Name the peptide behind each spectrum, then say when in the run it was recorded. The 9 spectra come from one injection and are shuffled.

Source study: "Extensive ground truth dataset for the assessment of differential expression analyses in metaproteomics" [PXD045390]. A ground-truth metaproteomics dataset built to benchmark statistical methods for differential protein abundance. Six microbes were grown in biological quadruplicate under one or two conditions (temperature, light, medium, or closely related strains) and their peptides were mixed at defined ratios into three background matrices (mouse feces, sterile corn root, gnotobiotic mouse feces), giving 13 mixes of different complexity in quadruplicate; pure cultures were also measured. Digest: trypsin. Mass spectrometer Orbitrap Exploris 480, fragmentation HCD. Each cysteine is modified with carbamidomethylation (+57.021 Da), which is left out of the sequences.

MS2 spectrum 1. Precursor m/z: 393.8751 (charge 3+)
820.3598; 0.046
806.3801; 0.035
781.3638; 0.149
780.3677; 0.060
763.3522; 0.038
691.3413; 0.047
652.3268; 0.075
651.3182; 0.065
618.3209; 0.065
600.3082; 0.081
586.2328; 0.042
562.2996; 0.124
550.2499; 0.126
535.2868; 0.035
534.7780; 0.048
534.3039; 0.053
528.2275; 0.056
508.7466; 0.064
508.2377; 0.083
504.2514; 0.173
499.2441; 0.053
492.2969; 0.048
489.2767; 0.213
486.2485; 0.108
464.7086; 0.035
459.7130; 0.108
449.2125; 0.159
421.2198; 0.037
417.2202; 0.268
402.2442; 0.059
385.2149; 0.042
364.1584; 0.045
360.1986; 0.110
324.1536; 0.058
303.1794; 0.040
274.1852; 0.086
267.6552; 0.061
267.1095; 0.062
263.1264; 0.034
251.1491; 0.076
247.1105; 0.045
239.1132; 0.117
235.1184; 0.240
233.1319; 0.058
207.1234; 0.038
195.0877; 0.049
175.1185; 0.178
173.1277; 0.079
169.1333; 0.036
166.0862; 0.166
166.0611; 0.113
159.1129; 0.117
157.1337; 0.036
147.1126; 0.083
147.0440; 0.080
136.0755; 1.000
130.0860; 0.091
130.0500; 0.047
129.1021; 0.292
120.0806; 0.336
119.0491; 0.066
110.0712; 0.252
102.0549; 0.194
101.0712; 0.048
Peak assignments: 175.1185: y1+ +R; 274.1852: y2+ +V; 402.2442: y3+ +Q; 489.2767: y4+ +S; 618.3209: y5+ +E; 449.2125: b3+ +YRE; 562.2996: b4+ +I; 691.3413: b5+ +E; 385.2149: y3-NH3+; 600.3082: y5-H2O+; 421.2198: a3+; 534.3039: a4+; 101.0712: immonium Q; 102.0549: immonium E; 136.0755: immonium Y
First choice: YREIESQVR
Probability correct: 99%
Apparently also in the isolation window: YPHEFSGGQR (3+), giving 303.1794: y2+; 360.1986: y3+; 417.2202: y4+; 504.2514: y5+; 651.3182: y6+
Elution time: 38.5 minutes

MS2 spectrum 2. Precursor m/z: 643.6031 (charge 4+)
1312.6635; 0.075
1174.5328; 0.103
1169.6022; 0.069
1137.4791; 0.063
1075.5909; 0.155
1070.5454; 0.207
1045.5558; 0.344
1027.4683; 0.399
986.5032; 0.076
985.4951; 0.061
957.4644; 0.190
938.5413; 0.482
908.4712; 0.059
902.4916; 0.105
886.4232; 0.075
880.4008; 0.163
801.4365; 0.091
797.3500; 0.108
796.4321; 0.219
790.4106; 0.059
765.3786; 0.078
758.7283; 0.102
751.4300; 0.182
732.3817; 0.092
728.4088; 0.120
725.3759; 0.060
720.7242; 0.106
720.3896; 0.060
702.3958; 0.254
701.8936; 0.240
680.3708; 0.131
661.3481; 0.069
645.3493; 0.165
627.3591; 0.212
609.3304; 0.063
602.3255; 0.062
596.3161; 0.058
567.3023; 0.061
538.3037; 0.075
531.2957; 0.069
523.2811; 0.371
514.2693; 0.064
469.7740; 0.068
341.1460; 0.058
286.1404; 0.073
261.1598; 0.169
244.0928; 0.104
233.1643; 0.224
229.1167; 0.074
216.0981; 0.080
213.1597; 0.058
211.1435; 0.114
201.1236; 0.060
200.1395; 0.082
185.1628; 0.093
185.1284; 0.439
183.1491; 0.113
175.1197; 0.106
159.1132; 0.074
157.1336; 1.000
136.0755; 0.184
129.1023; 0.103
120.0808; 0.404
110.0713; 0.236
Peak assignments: 175.1197: y1+ +R; 627.3591: y5+; 728.4088: y6+ +T; 938.5413: y8+ +PL; 469.7740: y8++; 1075.5909: y9+ +H; 538.3037: y9++; 645.3493: y11++ +VD; 701.8936: y12++ +I; 751.4300: y13++ +V; 720.3896: y19+++; 758.7283: y20+++ +D; 796.4321: y21+++ +L; 185.1284: b2+ +AL; 957.4644: b9+; 1070.5454: b10+ +L; 1169.6022: b11+ +V; 680.3708: b6-H2O+; 157.1336: a2+; 183.1491: internal PL-CO; 185.1628: internal LV-CO; 201.1236: internal LD-CO; 211.1435: internal PL; 213.1597: internal LV; 229.1167: internal LD; 110.0713: immonium H; 702.3958: y12++ isotope; 720.7242: y19+++ isotope
First choice: ALLDERDSGLVIVDHPLTPVQQR
Probability correct: 99%
Elution time: 96.1 minutes

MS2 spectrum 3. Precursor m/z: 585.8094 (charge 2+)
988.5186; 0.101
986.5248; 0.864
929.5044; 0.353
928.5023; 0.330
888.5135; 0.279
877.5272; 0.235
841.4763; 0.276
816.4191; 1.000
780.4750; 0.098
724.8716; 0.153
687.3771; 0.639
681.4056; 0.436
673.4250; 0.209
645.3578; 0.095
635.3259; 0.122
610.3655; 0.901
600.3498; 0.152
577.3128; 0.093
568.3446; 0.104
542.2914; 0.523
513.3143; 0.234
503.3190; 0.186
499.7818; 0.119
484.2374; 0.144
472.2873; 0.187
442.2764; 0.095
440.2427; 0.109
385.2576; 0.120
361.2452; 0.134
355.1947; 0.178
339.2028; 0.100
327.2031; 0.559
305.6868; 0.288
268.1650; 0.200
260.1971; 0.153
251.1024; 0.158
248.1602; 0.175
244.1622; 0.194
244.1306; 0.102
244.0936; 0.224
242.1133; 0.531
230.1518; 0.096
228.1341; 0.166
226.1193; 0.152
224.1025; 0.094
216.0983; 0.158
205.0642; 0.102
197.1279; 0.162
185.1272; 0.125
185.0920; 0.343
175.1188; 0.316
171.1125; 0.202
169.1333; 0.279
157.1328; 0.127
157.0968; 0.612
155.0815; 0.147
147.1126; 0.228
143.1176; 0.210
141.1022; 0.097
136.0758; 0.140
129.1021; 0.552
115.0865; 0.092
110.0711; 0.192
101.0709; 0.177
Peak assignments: 175.1188: y1+ +R; 385.2576: y3+ +PI; 472.2873: y4+ +S; 600.3498: y5+ +Q; 687.3771: y6+ +S; 816.4191: y7+ +E; 929.5044: y8+ +L; 986.5248: y9+ +G; 542.2914: y10++ +P; 185.0920: b2+ +SP; 242.1133: b3+ +G; 355.1947: b4+ +L; 484.2374: b5+ +E; 224.1025: b3-H2O+; 157.0968: a2+; 327.2031: a4+; 268.1650: internal PGL; 101.0709: immonium Q
First choice: SPGLESQSPIR
Probability correct: 99%
Apparently also in the isolation window: RPM[Oxidation]RPEDEKPITPVAPAAPVR (4+), giving 442.2764: y4+; 513.3143: y5+; 610.3655: y6+; 681.4056: y7+; 780.4750: y8+; 877.5272: y9+
Elution time: 54.9 minutes

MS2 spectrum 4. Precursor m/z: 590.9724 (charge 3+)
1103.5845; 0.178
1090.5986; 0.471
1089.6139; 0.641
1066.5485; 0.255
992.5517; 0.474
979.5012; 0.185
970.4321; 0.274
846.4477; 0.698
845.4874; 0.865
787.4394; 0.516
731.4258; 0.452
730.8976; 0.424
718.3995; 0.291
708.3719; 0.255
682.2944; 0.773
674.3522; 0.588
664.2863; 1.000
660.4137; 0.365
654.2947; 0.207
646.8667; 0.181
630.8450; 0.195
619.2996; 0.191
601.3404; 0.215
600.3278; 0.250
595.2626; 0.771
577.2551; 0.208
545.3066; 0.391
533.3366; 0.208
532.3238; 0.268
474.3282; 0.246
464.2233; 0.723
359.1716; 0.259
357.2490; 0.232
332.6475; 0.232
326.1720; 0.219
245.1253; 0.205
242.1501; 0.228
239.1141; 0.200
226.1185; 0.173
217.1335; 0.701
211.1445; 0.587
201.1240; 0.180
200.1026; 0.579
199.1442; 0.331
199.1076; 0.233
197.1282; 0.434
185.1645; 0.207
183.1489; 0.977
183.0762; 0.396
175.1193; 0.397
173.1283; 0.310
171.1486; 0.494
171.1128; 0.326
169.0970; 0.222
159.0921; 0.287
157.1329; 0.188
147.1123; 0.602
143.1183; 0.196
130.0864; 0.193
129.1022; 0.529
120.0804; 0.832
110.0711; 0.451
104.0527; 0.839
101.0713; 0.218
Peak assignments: 147.1123: y1+ +K; 474.3282: y4+ +TLL; 660.4137: y5+ +W; 845.4874: y7+ +NA; 992.5517: y8+ +F; 1089.6139: y9+ +P; 545.3066: y9++; 239.1141: b2+ +HT; 464.2233: b5+ +GPA; 595.2626: b6+ +M; 682.2944: b7+ +S; 129.1022: y1-H2O+; 130.0864: y1-NH3+; 577.2551: b6-H2O+; 664.2863: b7-H2O+; 332.6475: b7-H2O++; 169.0970: internal PA; 217.1335: internal PF-CO; 226.1185: internal GPA; 245.1253: internal PF; 359.1716: internal PFN; 104.0527: immonium M; 110.0711: immonium H; 120.0804: immonium F; 159.0921: immonium W
First choice: HTGPAMSPFNAWTLLK
Probability correct: 99%
Elution time: 108.9 minutes

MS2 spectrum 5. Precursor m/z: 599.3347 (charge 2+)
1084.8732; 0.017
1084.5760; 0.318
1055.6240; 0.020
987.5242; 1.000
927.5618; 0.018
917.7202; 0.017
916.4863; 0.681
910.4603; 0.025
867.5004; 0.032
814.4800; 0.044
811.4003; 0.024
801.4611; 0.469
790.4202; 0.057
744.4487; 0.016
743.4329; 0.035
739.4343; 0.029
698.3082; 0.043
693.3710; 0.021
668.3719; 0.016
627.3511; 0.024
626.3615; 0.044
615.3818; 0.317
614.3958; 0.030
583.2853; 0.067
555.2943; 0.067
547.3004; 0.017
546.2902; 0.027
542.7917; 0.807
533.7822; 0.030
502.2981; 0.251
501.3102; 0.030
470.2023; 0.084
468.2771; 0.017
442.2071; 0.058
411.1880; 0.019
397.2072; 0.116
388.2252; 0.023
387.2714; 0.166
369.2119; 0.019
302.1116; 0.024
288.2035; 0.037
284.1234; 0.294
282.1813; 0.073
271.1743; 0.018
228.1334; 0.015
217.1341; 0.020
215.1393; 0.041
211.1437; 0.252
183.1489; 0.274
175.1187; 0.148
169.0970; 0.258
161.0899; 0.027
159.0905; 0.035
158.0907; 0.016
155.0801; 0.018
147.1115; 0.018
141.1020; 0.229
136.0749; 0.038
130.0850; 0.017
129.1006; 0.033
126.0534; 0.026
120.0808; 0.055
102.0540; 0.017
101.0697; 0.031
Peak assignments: 175.1187: y1+ +R; 288.2035: y2+ +L; 387.2714: y3+ +V; 502.2981: y4+ +D; 615.3818: y5+ +L; 801.4611: y6+ +W; 916.4863: y7+ +D; 987.5242: y8+ +A; 1084.5760: y9+ +P; 542.7917: y9++; 211.1437: b2+ +LP; 282.1813: b3+ +A; 397.2072: b4+ +D; 583.2853: b5+ +W; 811.4003: b7+ +LD; 910.4603: b8+ +V; 158.0907: y1-NH3+; 271.1743: y2-NH3+; 533.7822: y9-H2O++; 183.1489: a2+; 369.2119: a4+; 555.2943: a5+; 141.1020: internal PA-CO; 169.0970: internal PA; 284.1234: internal PAD; 302.1116: internal DW; 470.2023: internal PADW; 698.3082: internal PADWLD; 159.0905: immonium W
First choice: LPADWLDVLR
Probability correct: 99%
Elution time: 120.0 minutes

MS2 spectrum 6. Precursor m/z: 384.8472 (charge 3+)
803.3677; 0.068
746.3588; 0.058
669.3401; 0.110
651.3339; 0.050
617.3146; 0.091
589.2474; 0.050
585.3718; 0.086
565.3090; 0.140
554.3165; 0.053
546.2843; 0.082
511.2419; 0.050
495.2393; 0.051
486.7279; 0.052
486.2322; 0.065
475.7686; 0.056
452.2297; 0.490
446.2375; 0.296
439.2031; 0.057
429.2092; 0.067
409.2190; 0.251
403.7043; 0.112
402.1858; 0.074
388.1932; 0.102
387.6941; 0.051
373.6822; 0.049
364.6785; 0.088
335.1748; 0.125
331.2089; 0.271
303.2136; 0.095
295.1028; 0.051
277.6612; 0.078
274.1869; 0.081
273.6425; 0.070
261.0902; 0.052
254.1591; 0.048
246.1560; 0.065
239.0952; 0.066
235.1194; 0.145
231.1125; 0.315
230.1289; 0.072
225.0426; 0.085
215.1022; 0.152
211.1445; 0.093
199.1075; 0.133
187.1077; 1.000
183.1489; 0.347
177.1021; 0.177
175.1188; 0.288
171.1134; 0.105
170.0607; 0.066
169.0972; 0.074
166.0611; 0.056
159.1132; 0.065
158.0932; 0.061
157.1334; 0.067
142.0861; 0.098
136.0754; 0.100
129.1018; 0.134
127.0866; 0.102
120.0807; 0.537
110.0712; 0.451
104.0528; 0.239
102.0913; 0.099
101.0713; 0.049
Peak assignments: 175.1188: y1+ +R; 246.1560: y2+ +A; 409.2190: y3+ +Y; 273.6425: y4++ +H; 617.3146: y5+ +A; 746.3588: y6+ +E; 373.6822: y6++; 439.2031: y7++ +M; 158.0932: y1-NH3+; 364.6785: y6-H2O++; 589.2474: b5-H2O+; 101.0713: a1+; 104.0528: immonium M; 110.0712: immonium H; 120.0807: immonium F; 136.0754: immonium Y
First choice: QFMEAHYAR
Probability correct: 99%
Elution time: 44.1 minutes

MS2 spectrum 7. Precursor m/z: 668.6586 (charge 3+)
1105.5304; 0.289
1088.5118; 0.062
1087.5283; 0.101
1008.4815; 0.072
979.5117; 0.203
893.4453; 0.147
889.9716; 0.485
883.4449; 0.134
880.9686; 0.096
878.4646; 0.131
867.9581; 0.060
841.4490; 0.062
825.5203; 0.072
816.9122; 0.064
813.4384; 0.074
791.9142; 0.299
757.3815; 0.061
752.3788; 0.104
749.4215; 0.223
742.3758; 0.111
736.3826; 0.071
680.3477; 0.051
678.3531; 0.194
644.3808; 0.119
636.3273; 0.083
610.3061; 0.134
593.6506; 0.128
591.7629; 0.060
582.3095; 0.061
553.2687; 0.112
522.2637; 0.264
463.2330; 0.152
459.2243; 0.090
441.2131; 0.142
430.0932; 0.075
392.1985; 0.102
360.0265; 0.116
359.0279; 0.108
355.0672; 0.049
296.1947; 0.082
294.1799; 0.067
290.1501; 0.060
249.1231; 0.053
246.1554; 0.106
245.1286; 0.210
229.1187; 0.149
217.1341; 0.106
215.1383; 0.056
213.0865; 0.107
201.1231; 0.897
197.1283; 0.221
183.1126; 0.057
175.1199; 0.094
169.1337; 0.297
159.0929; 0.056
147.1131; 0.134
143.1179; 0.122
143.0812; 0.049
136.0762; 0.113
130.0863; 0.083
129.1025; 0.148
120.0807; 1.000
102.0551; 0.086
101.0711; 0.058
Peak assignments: 175.1199: y1+ +R; 246.1554: y2+ +A; 522.2637: y4+ +FE; 678.3531: y6+ +GV; 893.4453: y9+ +GGT; 1008.4815: y10+ +D; 1105.5304: y11+ +P; 553.2687: y11++; 143.0812: b2+ +AA; 290.1501: b3+ +F; 752.3788: b7+; 1087.5283: y11-H2O+; 1088.5118: y11-NH3+; 392.1985: internal FPF; 463.2330: internal AFPF; 610.3061: internal PFFAF; 102.0551: immonium E; 120.0807: immonium F
First choice: AAFPFFAFPDGGTGVFEAR
Probability correct: 99%
Elution time: 126.3 minutes

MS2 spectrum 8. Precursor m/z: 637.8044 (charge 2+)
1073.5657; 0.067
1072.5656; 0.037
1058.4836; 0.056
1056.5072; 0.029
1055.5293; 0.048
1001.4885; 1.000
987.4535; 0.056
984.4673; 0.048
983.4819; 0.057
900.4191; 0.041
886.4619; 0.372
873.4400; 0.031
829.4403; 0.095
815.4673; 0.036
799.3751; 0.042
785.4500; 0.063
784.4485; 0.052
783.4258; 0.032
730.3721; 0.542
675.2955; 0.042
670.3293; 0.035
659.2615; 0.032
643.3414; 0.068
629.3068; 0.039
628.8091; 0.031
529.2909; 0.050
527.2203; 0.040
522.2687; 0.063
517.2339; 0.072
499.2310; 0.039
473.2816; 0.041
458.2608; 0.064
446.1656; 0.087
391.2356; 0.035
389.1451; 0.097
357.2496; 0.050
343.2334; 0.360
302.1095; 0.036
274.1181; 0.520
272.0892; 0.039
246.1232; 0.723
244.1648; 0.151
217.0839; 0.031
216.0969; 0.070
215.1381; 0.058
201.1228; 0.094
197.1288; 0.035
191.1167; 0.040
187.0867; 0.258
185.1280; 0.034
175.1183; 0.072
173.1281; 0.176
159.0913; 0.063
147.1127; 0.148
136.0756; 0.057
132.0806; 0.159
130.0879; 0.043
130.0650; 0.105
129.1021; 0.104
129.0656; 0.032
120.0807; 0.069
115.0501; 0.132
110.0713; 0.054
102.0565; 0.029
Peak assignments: 147.1127: y1+ +K; 343.2334: y3+ +PV; 458.2608: y4+ +D; 643.3414: y6+ +NA; 730.3721: y7+ +S; 829.4403: y8+ +V; 886.4619: y9+ +G; 1001.4885: y10+ +D; 274.1181: b2+ +SW; 389.1451: b3+ +D; 446.1656: b4+ +G; 129.1021: y1-H2O+; 130.0879: y1-NH3+; 983.4819: y10-H2O+; 984.4673: y10-NH3+; 527.2203: b5-H2O+; 246.1232: a2+; 197.1288: internal PV; 159.0913: immonium W
First choice: SWDGVSNADPVK
Probability correct: 99%
Elution time: 64.2 minutes

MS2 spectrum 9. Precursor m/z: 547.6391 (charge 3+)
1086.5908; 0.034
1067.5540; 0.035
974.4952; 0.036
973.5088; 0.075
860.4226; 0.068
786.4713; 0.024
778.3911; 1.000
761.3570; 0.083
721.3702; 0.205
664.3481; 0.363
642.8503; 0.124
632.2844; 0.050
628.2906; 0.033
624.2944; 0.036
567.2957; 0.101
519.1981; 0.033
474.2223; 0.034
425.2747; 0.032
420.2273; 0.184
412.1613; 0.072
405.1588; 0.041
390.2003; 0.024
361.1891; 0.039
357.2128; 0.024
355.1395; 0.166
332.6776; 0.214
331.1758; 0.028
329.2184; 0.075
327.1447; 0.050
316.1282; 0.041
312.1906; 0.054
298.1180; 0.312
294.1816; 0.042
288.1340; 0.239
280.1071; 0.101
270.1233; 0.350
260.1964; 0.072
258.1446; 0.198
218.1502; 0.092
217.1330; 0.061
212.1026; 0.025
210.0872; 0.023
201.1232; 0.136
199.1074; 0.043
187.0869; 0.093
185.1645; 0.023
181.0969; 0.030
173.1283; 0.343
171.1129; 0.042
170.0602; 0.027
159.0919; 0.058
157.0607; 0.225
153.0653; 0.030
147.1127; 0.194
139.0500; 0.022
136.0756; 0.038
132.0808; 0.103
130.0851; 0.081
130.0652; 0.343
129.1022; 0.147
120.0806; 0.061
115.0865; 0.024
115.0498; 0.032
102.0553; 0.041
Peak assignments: 147.1127: y1+ +K; 218.1502: y2+ +A; 390.2003: y4+ +GD; 624.2944: y6+ +YA; 761.3570: y7+ +H; 860.4226: y8+ +V; 973.5088: y9+ +I; 1086.5908: y10+ +I; 642.8503: y12++ +PT; 201.1232: b2+ +SL; 258.1446: b3+ +G; 357.2128: b4+ +V; 129.1022: y1-H2O+; 130.0851: y1-NH3+; 187.0869: y4-NH3++; 173.1283: a2+; 329.2184: a4+; 294.1816: internal PTI-H2O; 312.1906: internal PTI; 425.2747: internal PTII; 136.0756: immonium Y
First choice: SLGVPTIIVHYAGDAK
Probability correct: 99%
Apparently also in the isolation window: EWGGPFCLK (2+), giving 260.1964: y2+; 316.1282: b2+; 420.2273: y3+; 567.2957: y4+; 664.3481: y5+; 721.3702: y6+; 778.3911: y7+
Elution time: 91.0 minutes